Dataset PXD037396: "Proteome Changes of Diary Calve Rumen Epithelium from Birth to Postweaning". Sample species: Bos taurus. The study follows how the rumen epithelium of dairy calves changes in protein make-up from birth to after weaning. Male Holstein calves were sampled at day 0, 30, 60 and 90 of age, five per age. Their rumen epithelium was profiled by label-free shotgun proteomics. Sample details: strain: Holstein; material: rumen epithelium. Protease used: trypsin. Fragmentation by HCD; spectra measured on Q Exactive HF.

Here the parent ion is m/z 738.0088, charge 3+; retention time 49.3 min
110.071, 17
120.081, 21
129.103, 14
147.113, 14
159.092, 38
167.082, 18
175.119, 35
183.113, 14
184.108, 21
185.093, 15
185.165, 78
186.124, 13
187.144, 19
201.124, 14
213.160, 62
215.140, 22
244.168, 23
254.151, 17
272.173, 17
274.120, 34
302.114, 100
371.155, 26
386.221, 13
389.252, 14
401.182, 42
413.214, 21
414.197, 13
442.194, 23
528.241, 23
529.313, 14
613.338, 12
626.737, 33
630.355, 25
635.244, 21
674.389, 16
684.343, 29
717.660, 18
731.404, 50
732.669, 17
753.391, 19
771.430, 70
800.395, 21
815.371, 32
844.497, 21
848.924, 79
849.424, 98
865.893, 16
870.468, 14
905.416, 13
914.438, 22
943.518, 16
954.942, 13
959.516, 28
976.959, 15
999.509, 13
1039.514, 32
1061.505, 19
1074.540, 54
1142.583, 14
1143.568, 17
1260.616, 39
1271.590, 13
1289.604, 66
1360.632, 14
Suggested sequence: QMVGQVNVEMDATPGIDLTR with a potassium ion in place of a proton (+37.956 Da); the site is not settled (prob. 0.40)
Fragment ions: 175.119 y1, 389.252 y3, 674.389 y6, 771.430 y7, 386.221 y7^2, 943.518 y9, 976.959 y18^2, 186.124 y3-18^2